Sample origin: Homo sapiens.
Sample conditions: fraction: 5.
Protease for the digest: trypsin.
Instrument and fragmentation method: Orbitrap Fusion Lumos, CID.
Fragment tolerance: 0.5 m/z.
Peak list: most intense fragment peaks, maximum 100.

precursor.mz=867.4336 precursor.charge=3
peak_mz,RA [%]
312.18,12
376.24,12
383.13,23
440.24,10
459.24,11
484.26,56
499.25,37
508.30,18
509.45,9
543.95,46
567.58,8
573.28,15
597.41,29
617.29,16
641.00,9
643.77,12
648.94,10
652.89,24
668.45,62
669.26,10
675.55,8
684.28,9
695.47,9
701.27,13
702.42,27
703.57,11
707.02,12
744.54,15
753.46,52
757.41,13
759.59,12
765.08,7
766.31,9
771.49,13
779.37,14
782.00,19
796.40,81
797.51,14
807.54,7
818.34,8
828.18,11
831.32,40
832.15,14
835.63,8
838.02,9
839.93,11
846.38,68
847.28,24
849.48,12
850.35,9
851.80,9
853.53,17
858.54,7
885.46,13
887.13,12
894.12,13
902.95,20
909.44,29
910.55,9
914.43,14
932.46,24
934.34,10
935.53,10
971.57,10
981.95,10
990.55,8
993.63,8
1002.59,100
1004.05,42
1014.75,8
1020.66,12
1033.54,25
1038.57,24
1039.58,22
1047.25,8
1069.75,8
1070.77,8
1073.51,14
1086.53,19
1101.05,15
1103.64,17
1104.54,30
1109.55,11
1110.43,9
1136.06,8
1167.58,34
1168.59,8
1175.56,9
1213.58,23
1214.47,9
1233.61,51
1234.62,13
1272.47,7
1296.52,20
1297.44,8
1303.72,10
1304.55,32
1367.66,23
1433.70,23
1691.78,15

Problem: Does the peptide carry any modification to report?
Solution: Yes, it is modified: a TMT 6/10/11-plex tag on the N-terminus.

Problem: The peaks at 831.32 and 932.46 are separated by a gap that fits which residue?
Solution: Between the peaks lies a gap of 101.14, matching threonine (T), for which the residue mass is 101.05.

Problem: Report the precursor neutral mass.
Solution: 2599.279 Da, from (m/z − 1.00728) × 3.

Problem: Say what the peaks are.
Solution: 312.18 [y2] | 383.13 [y3] | 484.26 [y4] | 573.28 [b3] | 597.41 [y5] | 643.77 [b10-H2O 2+] | 648.94 [y11 2+] | 652.89 [b10 2+] | 668.45 [y6] | 669.26 [y6 M+1] | 684.28 [y12 2+ or b4-H2O] | 702.42 [b4] | 703.57 [b4 M+1] | 779.37 [y7-NH3] | 782.00 [b12 2+] | 796.40 [y7] | 797.51 [y7 M+1] | 831.32 [b5] | 832.15 [b5 M+1] | 846.38 [b13 2+] | 885.46 [y16 2+] | 894.12 [b14-H2O 2+] | 902.95 [b14 2+] | 909.44 [y8] | 910.55 [y8 M+1] | 914.43 [b6-H2O] | 932.46 [b6] | 993.63 [b16-H2O 2+] | 1002.59 [b16 2+] | 1014.75 [y18 2+] | 1033.54 [b7] | 1038.57 [y9] | 1086.53 [b8-H2O] | 1104.54 [b8] | 1109.55 [b18 2+] | 1167.58 [y10] | 1168.59 [y10 M+1] | 1213.58 [b20 2+] | 1233.61 [b9] | 1234.62 [b9 M+1] | 1304.55 [b10] | 1367.66 [y12] | 1433.70 [b11] | 1691.78 [b13]

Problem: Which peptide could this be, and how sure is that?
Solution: [TMT6plex]-TELEETTAEAEEEIQALTAHR
Match probability: 0.99

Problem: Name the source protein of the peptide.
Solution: Citron Rho-interacting kinase (CIT, O14578), residues 909 to 929.